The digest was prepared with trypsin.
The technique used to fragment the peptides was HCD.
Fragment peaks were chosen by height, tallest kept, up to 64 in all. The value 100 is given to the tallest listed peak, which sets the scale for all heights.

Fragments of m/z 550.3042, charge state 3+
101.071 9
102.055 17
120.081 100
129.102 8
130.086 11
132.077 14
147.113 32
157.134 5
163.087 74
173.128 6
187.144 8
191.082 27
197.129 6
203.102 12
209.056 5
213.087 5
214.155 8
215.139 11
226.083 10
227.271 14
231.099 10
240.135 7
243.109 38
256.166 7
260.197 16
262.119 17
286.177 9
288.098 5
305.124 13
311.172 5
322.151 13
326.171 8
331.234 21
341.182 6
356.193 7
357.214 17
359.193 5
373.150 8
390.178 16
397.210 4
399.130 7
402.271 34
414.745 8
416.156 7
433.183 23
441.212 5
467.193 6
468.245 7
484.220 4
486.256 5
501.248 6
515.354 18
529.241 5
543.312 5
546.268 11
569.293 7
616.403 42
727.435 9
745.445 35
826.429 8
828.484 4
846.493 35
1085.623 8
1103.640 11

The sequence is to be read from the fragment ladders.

The neutral mass calculated from the precursor m/z 550.3042 and charge 3+ is 1647.891 Da.

The y-ion series, read from the C-terminus, with a start of 19.018 (water plus a proton):
y1 147.113: +128.095 = K
y2 260.197: +113.084 = L/I
y3 331.234: +71.037 = A
y4 402.271: +71.037 = A
y5 515.354: +113.083 = L/I
y6 616.403: +101.049 = T
y7 745.445: +129.042 = E
y8 846.493: +101.048 = T
y ion 1103.640: +257.147 = a gap that could be E + K, or R + T
Between the last y ion and the whole peptide (MH+): 545.26 = a stretch of undetermined residues

The b series is read from the N-terminus and starts from a proton (1.007):
b1 191.082: +190.075 = F with the terminal +43.01
b2 305.124: +114.042 = N
b3 433.183: +128.059 = Q
b4 546.268: +113.085 = L/I

Reading, N- to C-terminus: [+43.0058]-FNQL[gap 257.147]TETLAALK (unresolved stretches are given as masses). L = Leu or Ile.

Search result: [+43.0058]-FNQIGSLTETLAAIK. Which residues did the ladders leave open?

Gap 257.147 -> GSL (257.138)
The peptide's calculated mass is 1647.883 Da.

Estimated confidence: fairly high, 85%
Peak assignments:
101.07	imm(Q)
102.06	imm(E)
120.08	imm(F)
129.10	y1-18
130.09	y1-17
147.11	y1
163.09	a1
187.14	int LT-28
191.08	b1
197.13	int LT-18
203.10	int TE-28
213.09	int TE-18
215.14	int LT
231.10	int TE
243.11	int NQ
256.17	int LAA
260.20	y2
286.18	int TLA
288.10	b2-17
305.12	b2
331.23	y3
356.19	int NQI
357.21	int TLAA
359.19	int GSLT
402.27	y4
414.75	y8-18^2
416.16	b3-17
433.18	b3
515.35	y5
529.24	b4-17
543.31	y11-18^2
546.27	b4
616.40	y6
727.44	y7-18
745.45	y7
828.48	y8-18
846.49	y8
1085.62	y11-18
1103.64	y11